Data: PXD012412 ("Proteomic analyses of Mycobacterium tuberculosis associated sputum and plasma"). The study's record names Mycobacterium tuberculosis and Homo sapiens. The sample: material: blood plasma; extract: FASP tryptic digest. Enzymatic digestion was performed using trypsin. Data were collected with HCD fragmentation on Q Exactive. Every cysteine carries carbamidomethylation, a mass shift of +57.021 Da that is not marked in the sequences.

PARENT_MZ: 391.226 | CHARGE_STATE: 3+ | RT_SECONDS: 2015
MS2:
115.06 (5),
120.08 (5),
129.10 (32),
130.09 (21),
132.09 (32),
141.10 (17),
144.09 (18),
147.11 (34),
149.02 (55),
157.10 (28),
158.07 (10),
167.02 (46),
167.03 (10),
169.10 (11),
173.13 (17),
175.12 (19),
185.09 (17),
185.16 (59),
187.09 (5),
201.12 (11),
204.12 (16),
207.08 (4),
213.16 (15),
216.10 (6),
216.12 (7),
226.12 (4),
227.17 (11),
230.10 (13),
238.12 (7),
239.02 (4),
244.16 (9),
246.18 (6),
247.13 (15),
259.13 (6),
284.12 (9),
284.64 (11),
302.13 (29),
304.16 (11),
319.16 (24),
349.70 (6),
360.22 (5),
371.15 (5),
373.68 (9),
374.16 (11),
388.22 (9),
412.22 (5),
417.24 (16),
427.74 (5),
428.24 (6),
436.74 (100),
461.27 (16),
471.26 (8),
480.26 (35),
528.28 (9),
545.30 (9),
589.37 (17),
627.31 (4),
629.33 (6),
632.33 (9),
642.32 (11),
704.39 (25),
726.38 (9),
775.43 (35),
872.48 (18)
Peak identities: y1-H2O = 129.10, y1-NH3 = 130.09, y1 = 147.11, a2 = 185.16, b2 = 213.16, y2 = 246.18, PAD internal = 284.12, y3 = 360.22, SPAD internal = 371.15, y7(2+) = 388.22, PADK internal = 412.22, y8-H2O(2+) = 427.74, y8(2+) = 436.74, y4 = 461.27, y9-H2O(2+) = 471.26, y9(2+) = 480.26, y5 = 589.37, PADKTN internal = 627.31, y6 = 704.39, y7 = 775.43, y8 = 872.48
Potential peptides:
- VLSPADKTNVK | confident
Modifications: none
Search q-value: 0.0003
Measured neutral mass: 1170.656 Da